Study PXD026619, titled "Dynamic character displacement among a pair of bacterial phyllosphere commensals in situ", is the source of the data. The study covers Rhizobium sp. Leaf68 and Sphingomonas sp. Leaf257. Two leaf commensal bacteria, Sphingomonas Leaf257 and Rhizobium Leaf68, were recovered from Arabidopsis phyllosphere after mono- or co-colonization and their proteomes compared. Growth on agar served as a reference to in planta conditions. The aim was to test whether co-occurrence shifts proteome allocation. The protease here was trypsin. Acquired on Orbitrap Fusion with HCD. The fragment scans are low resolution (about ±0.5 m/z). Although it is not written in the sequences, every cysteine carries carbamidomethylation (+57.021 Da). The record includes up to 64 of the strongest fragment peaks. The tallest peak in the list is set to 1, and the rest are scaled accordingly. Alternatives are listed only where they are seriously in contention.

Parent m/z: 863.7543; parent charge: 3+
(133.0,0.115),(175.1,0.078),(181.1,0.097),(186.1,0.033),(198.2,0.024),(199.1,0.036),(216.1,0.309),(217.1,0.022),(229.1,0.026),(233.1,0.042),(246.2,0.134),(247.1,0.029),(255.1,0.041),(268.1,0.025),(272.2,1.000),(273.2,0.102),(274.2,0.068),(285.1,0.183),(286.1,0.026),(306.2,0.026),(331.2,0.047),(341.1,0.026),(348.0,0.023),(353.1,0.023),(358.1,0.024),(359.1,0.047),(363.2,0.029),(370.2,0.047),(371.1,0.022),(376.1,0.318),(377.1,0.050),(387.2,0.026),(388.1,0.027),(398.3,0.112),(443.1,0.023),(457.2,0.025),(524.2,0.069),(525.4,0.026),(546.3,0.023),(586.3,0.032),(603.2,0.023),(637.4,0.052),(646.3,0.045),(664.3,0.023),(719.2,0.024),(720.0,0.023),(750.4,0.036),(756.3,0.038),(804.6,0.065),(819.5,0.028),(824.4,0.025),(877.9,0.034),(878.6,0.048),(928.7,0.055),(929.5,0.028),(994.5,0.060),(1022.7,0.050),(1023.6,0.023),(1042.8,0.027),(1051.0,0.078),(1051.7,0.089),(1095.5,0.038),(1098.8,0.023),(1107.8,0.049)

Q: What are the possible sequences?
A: {"SQCLGGMTFGIGTALTEDLIHDPR": "99%"}

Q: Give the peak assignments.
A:
272.2	y2
376.1	b3
216.1	b2
175.1	y1
1051.0	y20^2
524.2	y4
994.5	y8
637.4	y5
377.1	b3+i
1022.7	y19^2
359.1	b3-NH3
255.1	y2-NH3
1095.5	y9
750.4	y6
199.1	b2-NH3
877.9	y16^2
586.3	b6-NH3
387.2	y3
525.4	y4+i
358.1	b3-H2O
198.2	b2-H2O
546.3	b5
603.2	b6